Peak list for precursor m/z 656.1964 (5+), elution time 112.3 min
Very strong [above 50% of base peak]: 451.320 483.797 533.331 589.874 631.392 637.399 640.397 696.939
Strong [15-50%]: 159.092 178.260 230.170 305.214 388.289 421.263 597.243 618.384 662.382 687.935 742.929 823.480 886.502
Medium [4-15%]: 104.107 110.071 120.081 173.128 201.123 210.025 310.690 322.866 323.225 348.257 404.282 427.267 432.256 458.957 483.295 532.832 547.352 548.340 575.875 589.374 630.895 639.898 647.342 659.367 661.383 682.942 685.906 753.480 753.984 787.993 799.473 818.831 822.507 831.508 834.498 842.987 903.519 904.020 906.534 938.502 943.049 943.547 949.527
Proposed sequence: [TMTpro]-K[TMTpro]NDVLTLLSSINK[TMTpro]DWWK[TMTpro] (high)
Calculated mass: 3275.9388 Da | Precursor error: +2.1 ppm | Explained intensity: 71% | Backbone bonds with an ion: 14 of 16 | Taxon: Mus musculus | Precursor neutral mass: 3275.946 Da | Order not shown by the fragments: K1-D3
Annotated peaks: 451.32 is y1+ | 637.40 is y2+ | 823.48 is y3+ | 938.50 is y4+ | 685.91 is y5++ | 742.93 is y6++ | 799.47 is y7++ | 842.99 is y8++ | 886.50 is y9++ | 943.05 is y10++ | 483.80 is b3++ | 533.33 is b4++ | 589.87 is b5++ | 640.40 is b6++ | 696.94 is b7++ | 753.48 is b8++ | 818.83 is b14+++ | 310.69 is y2-NH3++ | 631.39 is b6-H2O++ | 687.94 is b7-H2O++ | 787.99 is b9-H2O++ | 831.51 is b10-H2O++ | 173.13 is internal LS-CO | 201.12 is internal LS | 547.35 is internal NK[TMTpro] | 548.34 is internal K[TMTpro]D | 662.38 is internal NK[TMTpro]D | 159.09 is Imm-W | 305.21 is whole tag | 753.98 is b8++ isotope | 943.55 is y10++ isotope

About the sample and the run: Sample source (organism): Mus musculus. Sample details: material: heart. The digesting enzyme was trypsin. Instrument: Orbitrap Fusion Lumos (fragmentation by HCD).